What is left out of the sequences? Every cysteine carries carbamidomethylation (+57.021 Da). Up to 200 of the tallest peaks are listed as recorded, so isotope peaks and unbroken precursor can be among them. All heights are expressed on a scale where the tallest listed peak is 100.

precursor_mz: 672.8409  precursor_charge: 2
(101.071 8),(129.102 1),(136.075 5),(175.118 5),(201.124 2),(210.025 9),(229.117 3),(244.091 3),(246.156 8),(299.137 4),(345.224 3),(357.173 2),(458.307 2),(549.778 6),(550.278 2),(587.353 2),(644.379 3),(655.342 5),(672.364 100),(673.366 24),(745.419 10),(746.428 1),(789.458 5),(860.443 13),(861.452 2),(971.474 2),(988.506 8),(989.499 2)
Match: LDQQDGTELVAR
Est. probability: 99%
Next best: none
PTMs: none | Theoretical neutral mass: 1343.6681 Da | Cleavages seen: 9 of 11 | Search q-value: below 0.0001 | Source protein: M61 glycyl aminopeptidase (PP_4586, Q88E80) | Position in protein: 126-137 | Neutral mass: 1343.667 Da | Order not fixed by the main ion series: L1-D2, G6-T7
Annotated peaks: 175.12 -> y1+ +R, 246.16 -> y2+ +A, 345.22 -> y3+ +V, 458.31 -> y4+ +L, 587.35 -> y5+ +E, 745.42 -> y7+ +GT, 860.44 -> y8+ +D, 988.51 -> y9+ +Q, 229.12 -> b2+ +LD, 357.17 -> b3+ +Q, 971.47 -> y9-NH3+, 549.78 -> y10-H2O++, 201.12 -> a2+, 244.09 -> internal DQ, 101.07 -> immonium Q, 550.28 -> y10-H2O++ iso1, 746.43 -> y7+ iso1, 861.45 -> y8+ iso1

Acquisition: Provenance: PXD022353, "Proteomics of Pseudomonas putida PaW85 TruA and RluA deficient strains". In terms of species, the sample is from Pseudomonas putida KT2440. The sample was digested using trypsin. Instrument used: LTQ Orbitrap XL.